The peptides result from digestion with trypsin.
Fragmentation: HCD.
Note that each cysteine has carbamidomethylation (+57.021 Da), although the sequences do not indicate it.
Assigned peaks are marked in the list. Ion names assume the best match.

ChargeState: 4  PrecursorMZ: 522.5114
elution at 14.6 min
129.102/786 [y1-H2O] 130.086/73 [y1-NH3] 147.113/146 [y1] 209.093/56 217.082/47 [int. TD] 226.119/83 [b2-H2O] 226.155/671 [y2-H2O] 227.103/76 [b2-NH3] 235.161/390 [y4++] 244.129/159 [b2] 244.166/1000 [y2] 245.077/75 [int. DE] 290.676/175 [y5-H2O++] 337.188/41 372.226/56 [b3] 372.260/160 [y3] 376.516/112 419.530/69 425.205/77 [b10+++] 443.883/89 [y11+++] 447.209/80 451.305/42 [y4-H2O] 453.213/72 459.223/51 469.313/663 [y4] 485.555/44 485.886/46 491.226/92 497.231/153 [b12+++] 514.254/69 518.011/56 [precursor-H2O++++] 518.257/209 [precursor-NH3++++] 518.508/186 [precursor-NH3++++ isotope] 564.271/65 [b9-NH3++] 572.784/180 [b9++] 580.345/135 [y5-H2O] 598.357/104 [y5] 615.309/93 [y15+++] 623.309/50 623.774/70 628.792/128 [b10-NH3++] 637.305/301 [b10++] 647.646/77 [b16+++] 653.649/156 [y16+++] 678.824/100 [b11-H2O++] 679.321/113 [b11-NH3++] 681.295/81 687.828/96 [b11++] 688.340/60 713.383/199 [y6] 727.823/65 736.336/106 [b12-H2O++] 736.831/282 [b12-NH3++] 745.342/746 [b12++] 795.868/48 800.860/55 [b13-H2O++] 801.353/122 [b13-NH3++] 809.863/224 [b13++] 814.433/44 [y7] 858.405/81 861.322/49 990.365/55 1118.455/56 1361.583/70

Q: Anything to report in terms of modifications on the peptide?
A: None to report.

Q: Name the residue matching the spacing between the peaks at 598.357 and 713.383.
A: gap=115.026; residue=aspartate (D); residue mass=115.027

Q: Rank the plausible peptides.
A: KDKKEERDDETDEPKPK [99%]

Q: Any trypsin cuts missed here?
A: The peptide has 4, after K1, K3, K4 and R7.